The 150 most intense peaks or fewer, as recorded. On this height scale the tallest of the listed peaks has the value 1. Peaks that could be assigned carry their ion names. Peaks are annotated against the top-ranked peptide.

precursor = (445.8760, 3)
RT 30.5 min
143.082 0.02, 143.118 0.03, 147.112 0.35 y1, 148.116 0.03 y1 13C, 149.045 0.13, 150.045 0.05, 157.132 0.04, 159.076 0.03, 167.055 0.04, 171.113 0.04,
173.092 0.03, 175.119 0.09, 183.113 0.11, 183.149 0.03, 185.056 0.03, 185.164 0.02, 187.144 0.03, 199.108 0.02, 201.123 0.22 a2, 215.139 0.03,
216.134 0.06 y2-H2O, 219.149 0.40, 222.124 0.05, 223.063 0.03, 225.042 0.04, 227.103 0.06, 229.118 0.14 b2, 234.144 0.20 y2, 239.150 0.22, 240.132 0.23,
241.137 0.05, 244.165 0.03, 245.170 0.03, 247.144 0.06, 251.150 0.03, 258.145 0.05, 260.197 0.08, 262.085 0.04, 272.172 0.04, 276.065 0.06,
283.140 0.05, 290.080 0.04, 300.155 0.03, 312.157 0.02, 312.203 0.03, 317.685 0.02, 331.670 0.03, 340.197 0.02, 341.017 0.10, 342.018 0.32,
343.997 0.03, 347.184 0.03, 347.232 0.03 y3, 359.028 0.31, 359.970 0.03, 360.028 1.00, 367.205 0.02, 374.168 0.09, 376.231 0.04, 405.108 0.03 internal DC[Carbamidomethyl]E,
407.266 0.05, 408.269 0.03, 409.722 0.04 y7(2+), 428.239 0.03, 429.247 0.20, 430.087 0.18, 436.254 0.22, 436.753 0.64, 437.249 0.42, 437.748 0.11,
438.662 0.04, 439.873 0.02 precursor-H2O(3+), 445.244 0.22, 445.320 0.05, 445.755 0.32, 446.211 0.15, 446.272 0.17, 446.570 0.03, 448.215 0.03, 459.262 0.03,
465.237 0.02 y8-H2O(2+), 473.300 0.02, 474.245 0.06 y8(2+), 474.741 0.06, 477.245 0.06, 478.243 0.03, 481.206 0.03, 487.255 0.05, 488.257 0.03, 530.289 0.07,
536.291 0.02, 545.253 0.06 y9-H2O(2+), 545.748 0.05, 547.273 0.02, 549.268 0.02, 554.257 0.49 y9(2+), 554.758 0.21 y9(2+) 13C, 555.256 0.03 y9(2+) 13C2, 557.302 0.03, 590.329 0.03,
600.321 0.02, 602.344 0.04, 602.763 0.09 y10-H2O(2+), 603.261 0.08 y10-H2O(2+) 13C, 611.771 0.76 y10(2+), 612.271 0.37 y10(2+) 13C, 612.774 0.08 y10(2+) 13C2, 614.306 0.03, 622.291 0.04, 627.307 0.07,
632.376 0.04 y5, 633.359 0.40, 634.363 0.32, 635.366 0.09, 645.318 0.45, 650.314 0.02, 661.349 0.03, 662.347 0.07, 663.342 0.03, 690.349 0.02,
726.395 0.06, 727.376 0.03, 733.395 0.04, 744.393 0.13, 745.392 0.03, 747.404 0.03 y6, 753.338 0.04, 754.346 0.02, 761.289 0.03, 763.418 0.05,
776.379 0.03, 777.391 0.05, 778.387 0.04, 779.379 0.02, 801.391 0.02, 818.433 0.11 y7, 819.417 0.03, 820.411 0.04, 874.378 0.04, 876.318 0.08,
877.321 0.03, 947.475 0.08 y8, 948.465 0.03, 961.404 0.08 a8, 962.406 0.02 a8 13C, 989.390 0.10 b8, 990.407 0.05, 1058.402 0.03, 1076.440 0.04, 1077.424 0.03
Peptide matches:
#1 LDC[Carbamidomethyl]EADREISK - 0.99
Chemical formula: C53H90N16O22S
Monoisotopic mass: 1334.6136 Da
Precursor error: -5.6 ppm
Cleavages seen: 9 of 10
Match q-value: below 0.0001
Neutral mass: 1334.606 Da

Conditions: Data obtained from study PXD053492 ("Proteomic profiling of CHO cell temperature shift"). The sample comes from Cricetulus griseus. Protein cleavage by trypsin. The mass spectrometer used was Orbitrap Eclipse, with HCD as the fragmentation method.